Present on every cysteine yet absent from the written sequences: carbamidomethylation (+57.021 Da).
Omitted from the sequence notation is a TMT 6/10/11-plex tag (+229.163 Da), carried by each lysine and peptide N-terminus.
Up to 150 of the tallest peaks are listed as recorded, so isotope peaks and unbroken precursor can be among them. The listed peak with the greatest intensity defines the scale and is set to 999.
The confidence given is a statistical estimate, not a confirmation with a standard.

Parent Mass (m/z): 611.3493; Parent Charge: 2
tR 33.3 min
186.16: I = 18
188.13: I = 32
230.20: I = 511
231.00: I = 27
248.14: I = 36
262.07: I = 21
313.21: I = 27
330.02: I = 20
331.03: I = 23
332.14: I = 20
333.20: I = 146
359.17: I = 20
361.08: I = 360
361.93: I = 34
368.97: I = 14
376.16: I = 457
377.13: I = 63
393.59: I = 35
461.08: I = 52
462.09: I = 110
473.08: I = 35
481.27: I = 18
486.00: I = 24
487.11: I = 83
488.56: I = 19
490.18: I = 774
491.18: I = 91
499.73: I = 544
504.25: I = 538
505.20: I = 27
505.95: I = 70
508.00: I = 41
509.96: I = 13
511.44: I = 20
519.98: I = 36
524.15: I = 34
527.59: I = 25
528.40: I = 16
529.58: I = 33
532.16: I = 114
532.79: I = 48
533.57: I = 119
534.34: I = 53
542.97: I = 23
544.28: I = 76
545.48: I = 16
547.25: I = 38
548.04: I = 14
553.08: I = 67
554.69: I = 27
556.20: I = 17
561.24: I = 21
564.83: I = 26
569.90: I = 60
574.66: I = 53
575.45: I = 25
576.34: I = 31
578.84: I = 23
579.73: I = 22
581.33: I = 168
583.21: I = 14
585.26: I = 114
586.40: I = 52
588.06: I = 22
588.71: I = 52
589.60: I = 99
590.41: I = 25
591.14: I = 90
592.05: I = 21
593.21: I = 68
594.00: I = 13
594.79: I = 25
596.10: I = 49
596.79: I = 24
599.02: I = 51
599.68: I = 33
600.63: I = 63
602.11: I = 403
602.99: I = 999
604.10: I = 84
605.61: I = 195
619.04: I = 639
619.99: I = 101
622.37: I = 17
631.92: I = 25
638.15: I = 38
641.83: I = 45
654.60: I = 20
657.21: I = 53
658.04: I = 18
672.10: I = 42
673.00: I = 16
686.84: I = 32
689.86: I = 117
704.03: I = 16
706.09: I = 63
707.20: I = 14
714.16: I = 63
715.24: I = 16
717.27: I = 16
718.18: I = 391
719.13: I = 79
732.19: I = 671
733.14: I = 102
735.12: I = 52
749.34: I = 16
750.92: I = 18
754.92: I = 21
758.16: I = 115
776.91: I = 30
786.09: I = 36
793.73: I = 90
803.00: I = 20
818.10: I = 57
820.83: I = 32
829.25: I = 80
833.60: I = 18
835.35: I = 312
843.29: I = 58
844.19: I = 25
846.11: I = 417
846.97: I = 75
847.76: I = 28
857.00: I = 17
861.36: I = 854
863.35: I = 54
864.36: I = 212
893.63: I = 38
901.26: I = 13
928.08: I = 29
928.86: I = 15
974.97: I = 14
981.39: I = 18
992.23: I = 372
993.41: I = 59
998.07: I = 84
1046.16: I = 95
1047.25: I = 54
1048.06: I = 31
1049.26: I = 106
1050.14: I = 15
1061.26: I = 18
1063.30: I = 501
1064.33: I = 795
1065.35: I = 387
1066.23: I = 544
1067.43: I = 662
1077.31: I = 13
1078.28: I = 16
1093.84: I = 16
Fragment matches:
333.20 → a1
361.08 → b1
361.93 → b1 13C
376.16 → y1
377.13 → y1 13C
462.09 → a2
490.18 → b2
491.18 → b2 13C
532.16 → y3
585.26 → y4-H2O
586.40 → y4-H2O 13C
591.14 → a3
602.11 → precursor-H2O^2
619.04 → b3
619.99 → b3 13C
672.10 → b4-H2O
673.00 → b4-H2O 13C
732.19 → y5
733.14 → y5 13C
843.29 → y6-H2O
846.11 → b6
846.97 → b6 13C
861.36 → y6
ID: MEEAVGK
Certainty: good
Calculated mass: 1220.6841 Da
Share of listed intensity explained: 34%
Bonds covered: 5 of 6
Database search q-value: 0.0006
Protein: Protein ARK2N (Ark2n, Q8BH50)
Location: 3-9
Species: Mus musculus
Order not fixed by the main ion series: V5-G6

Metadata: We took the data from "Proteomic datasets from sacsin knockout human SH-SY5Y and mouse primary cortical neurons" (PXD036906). Sample source (organism): Mus musculus. Protease for the digest: trypsin. Fragmentation by CID. Low-resolution MS/MS; allow 0.5 m/z on fragment masses.